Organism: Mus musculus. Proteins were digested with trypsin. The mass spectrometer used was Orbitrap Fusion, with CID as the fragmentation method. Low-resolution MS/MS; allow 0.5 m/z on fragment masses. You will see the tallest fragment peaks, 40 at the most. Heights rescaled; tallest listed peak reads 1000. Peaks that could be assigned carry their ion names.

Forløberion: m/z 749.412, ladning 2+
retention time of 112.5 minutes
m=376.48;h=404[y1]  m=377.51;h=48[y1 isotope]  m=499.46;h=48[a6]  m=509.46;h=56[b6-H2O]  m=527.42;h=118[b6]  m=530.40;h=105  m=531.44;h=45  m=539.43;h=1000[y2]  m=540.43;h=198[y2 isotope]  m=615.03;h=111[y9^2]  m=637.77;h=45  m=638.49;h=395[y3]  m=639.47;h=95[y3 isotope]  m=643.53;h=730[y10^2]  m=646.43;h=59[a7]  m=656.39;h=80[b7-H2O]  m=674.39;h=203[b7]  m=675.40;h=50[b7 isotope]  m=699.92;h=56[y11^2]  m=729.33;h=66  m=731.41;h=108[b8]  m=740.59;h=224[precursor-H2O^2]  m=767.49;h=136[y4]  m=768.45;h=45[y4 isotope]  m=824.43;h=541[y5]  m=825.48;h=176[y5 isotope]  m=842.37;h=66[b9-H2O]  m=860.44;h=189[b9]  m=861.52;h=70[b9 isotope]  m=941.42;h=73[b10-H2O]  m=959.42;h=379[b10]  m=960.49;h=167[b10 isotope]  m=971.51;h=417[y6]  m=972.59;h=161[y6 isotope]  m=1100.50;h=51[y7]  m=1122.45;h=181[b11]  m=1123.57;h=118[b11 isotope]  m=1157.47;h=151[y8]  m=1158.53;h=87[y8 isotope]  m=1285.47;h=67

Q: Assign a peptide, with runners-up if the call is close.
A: VIGAGEFGEVYK[+229.1629]
Est. probability: 0.99
Alternative assignments: nothing close

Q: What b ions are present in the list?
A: b6, b7, b8, b9, b10 and b11.

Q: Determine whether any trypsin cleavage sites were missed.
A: It has none.

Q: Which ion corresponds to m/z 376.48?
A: That peak, m/z 376.48, is y1: the last residue (K), charge 1+.